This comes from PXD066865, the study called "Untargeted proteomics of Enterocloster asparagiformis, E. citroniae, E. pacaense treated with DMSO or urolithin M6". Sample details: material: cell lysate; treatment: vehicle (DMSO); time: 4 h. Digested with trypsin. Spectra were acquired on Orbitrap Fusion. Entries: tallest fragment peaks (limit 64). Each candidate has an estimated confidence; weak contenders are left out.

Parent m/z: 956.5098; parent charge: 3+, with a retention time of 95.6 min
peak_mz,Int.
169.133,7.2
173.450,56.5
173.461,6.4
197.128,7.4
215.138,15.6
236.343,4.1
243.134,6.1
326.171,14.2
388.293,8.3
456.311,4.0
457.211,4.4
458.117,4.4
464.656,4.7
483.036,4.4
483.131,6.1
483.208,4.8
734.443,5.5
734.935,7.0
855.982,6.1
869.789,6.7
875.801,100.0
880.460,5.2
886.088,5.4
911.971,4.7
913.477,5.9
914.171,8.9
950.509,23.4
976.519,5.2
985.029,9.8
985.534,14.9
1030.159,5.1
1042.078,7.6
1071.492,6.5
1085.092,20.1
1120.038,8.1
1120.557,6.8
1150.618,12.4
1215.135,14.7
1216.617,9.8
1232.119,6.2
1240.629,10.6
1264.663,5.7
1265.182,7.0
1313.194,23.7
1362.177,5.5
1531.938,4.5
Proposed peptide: ELPVEMSIEEKDGQIIVSRPNDLKK, probability 90%
Mods: none; Monoisotopic mass: 2866.5110 Da; Share of listed intensity explained: 59%; Bond coverage: 9 of 24; Protein: Large ribosomal subunit protein uL6 (rplF, C0CVH2); Taxon: [Clostridium] asparagiforme; Neutral mass: 2866.508 Da; Residues whose order the peaks leave open: E1-L2, S7-I8, K11-D12, G13-D22, L23-K25
Marked peaks: a2 at 215.14, b2 at 243.13, internal PVE at 326.17, y3 at 388.29, internal PVEM at 457.21, y13++ at 734.44, y15++ at 855.98, y23+++ at 875.80, p-H2O+++ at 950.51, y17-NH3++ at 976.52, y17++ at 985.03, y17++ iso1 at 985.53, y19++ at 1085.09, y20++ at 1150.62, y21++ at 1215.14, b22-NH3++ at 1232.12, b22++ at 1240.63, y22++ at 1264.66, y23++ at 1313.19